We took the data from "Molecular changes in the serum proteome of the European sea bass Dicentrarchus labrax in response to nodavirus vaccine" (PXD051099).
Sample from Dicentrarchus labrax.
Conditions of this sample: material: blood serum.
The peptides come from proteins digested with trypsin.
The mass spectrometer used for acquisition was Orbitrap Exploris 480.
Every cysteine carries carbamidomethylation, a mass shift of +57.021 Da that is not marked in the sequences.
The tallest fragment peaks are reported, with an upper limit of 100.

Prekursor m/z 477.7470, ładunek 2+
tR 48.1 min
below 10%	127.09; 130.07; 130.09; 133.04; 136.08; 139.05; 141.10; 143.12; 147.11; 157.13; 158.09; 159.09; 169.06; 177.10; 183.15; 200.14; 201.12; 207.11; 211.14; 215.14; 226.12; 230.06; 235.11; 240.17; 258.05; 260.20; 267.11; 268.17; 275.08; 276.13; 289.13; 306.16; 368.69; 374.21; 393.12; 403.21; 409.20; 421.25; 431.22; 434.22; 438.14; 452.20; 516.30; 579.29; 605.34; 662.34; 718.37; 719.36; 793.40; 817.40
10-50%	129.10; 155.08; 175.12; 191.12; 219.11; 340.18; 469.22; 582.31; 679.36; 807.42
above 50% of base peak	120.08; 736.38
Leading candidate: FAGPIYMR
Assignment confidence: almost certain, 99%
Mods: none
Error: +0.1 ppm
Share of listed intensity explained: 83%
Bond coverage: 7 of 7
Peptide ends: one end was not made by the enzyme
Assigned peaks:
* 175.12 = y1
* 306.16 = y2
* 469.22 = y3
* 582.31 = y4
* 679.36 = y5
* 340.18 = y5(2+)
* 736.38 = y6
* 368.69 = y6(2+)
* 807.42 = y7
* 219.11 = b2
* 276.13 = b3
* 158.09 = y1-NH3
* 289.13 = y2-NH3
* 452.20 = y3-NH3
* 662.34 = y5-NH3
* 719.36 = y6-NH3
* 191.12 = a2
* 127.09 = internal-GP-CO
* 155.08 = internal-GP
* 183.15 = internal-PI-CO
* 211.14 = internal-PI
* 226.12 = internal-AGP
* 268.17 = internal-GPI
* 374.21 = internal-PIY
* 120.08 = immonium F
* 136.08 = immonium Y